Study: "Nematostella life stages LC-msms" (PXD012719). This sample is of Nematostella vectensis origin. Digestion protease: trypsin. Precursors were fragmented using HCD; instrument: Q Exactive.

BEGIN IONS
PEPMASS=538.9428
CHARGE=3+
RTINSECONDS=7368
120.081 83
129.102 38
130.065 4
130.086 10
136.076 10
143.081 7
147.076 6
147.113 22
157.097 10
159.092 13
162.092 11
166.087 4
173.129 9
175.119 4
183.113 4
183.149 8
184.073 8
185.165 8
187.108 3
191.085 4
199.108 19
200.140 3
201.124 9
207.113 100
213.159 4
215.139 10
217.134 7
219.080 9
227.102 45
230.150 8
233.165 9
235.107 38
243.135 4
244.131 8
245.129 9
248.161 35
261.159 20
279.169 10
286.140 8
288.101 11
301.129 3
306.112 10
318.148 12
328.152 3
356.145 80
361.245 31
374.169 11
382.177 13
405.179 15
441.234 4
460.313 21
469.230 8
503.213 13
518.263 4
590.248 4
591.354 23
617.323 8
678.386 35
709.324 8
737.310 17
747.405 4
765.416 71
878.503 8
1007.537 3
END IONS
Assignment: SFFPEEISSMVLTK
Confidence: 0.99
Modifications: none; Molecular formula: C74H115N15O23S; Theoretical neutral mass: 1613.8011 Da; Precursor error: +3.4 ppm; Matched intensity: 84%; Backbone bonds with an ion: 11 of 13; Protein match: Uncharacterized protein (NEMVEDRAFT_v1g189485, A7SG65); Species: Nematostella vectensis; Measured neutral mass: 1613.807 Da
Peak identities: 147.11 [y1] | 248.16 [y2] | 361.25 [y3] | 460.31 [y4] | 591.35 [y5] | 678.39 [y6] | 765.42 [y7] | 878.50 [y8] | 1007.54 [y9] | 617.32 [y11^2+] | 235.11 [b2] | 382.18 [b3] | 737.31 [b6] | 129.10 [y1-H2O] | 130.09 [y1-NH3] | 230.15 [y2-H2O] | 747.41 [y7-H2O] | 207.11 [a2] | 173.13 [int. IS-CO] | 183.11 [int. IS-H2O] | 185.17 [int. VL-CO] | 191.09 [int. SM-CO] | 199.11 [int. PE-CO] | 201.12 [int. IS] | 213.16 [int. VL] | 215.14 [int. LT] | 217.13 [int. FP-CO] | 219.08 [int. SM] | 227.10 [int. PE] | 243.14 [int. EI] | 245.13 [int. FP] | 288.10 [int. SSM-H2O] | 306.11 [int. SSM] | 318.15 [int. SMV] | 356.15 [int. PEE] | 374.17 [int. FPE] | 405.18 [int. SSMV] | 469.23 [int. PEEI] | 503.21 [int. FPEE] | 120.08 [immonium F]